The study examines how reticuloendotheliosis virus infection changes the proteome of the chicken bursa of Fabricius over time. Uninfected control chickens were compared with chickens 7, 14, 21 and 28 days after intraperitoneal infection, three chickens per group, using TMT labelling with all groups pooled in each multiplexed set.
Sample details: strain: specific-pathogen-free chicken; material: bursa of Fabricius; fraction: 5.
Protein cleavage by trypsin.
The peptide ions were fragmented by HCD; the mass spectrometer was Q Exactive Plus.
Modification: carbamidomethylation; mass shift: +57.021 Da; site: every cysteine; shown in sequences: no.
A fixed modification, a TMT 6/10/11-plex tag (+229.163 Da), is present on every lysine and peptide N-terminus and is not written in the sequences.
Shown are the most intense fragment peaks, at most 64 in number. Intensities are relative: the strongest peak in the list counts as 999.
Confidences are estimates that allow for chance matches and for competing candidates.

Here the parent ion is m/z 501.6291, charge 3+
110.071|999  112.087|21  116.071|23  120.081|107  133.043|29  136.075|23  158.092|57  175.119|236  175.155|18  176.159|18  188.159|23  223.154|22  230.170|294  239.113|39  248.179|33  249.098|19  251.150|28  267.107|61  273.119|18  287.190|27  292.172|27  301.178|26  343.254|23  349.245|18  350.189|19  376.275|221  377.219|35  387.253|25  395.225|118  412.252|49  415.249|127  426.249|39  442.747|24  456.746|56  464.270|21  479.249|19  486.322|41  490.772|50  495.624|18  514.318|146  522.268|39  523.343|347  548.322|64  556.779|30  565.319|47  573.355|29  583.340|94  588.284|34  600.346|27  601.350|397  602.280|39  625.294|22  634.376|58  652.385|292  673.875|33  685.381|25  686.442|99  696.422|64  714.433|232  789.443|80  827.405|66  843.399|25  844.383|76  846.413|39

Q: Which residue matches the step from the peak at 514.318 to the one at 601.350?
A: The gap comes to 87.032. The residue that fits is serine (S), residue mass 87.032.

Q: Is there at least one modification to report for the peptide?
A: No modification to report.

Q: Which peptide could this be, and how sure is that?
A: GQVSLHEFK
Estimated confidence: almost certain
Other possibilities: nothing close

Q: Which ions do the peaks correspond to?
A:
- y1, 376.275
- y2, 523.343
- y3, 652.385
- y4, 789.443
- y4^2, 395.225
- b1, 287.190
- b2, 415.249
- b3, 514.318
- b4, 601.350
- b5, 714.433
- b6^2, 426.249
- b7^2, 490.772
- y3-H2O, 634.376
- b4-H2O, 583.340
- b5-H2O, 696.422
- a2, 387.253
- a3, 486.322
- a4, 573.355
- a5, 686.442
- precursor-H2O^3, 495.624
- internal-LH-CO, 223.154
- internal-HE-CO, 239.113
- internal-HE-H2O, 249.098
- internal-LH, 251.150
- internal-HE, 267.107
- Imm-H, 110.071
- Imm-F, 120.081
- intact tag, 230.170

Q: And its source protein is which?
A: Heme oxygenase 1 (HMOX1, P14791), residues 43 to 51 (other genes whose proteins hold it: 1).

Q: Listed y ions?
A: y1, y2, y3 and y4.